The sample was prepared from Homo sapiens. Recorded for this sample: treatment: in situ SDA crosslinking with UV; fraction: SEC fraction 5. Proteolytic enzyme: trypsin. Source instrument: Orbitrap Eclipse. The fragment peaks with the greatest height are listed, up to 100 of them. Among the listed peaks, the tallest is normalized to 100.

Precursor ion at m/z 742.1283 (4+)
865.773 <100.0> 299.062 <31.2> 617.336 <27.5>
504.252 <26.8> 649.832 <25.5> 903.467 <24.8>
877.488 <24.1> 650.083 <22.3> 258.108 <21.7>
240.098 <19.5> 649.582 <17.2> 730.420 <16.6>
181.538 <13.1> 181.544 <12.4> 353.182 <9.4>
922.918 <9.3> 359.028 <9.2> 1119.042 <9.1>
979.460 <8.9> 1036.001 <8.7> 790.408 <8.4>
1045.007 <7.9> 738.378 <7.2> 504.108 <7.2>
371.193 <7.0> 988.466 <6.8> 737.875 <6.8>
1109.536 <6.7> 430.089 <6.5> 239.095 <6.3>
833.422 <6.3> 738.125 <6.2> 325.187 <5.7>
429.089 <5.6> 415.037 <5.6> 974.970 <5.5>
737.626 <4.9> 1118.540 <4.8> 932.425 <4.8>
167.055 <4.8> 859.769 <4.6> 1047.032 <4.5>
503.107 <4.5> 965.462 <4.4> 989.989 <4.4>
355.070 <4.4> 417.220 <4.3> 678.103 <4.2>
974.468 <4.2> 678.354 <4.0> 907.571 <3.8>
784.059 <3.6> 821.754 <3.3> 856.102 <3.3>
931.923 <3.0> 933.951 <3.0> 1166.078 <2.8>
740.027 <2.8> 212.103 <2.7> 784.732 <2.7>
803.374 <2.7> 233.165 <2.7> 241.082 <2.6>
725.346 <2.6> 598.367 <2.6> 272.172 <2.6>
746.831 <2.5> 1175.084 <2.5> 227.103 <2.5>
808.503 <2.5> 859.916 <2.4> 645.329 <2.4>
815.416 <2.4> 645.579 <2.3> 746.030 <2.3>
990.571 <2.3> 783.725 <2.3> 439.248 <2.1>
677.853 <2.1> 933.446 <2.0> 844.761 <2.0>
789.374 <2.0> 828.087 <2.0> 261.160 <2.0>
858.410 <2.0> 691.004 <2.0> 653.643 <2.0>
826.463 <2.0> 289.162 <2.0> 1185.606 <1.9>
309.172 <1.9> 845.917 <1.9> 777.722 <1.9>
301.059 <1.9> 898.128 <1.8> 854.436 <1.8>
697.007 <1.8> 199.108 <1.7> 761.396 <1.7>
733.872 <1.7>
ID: not identified
Precursor neutral mass: 2964.484 Da